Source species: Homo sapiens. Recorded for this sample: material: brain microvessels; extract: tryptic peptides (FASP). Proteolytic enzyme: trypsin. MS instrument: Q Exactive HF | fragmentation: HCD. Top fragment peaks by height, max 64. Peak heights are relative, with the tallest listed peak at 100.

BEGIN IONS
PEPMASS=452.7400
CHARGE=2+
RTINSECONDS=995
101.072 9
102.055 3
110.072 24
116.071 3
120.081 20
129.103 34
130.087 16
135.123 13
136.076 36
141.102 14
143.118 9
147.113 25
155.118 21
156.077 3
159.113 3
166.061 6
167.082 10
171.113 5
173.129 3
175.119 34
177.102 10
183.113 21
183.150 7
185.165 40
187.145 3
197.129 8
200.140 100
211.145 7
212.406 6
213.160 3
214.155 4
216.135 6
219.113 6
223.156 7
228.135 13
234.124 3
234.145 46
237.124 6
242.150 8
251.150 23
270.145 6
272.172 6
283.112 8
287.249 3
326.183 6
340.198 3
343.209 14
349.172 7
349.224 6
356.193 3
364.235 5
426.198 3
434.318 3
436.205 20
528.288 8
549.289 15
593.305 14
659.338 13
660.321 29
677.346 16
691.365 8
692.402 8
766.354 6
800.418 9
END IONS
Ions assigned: imm Q at 101.072 | y1-18 at 129.103 | y1-17 at 130.087 | y1 at 147.113 | a2 at 200.140 | y2-18 at 216.135 | b2 at 228.135 | y2 at 234.145 | y3 at 349.172 | b3 at 356.193 | y4 at 436.205 | y5 at 549.289 | y6-18 at 659.338 | y6-17 at 660.321 | y6 at 677.346
Peptide matches:
1. NIQLSDSK | 99%
Elemental formula: C37H65N11O15
Calculated monoisotopic mass: 903.4662 Da
Precursor mass error: -0.8 ppm
Bond coverage: 6 of 7
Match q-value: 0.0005
Order not shown by the fragments: N1-I2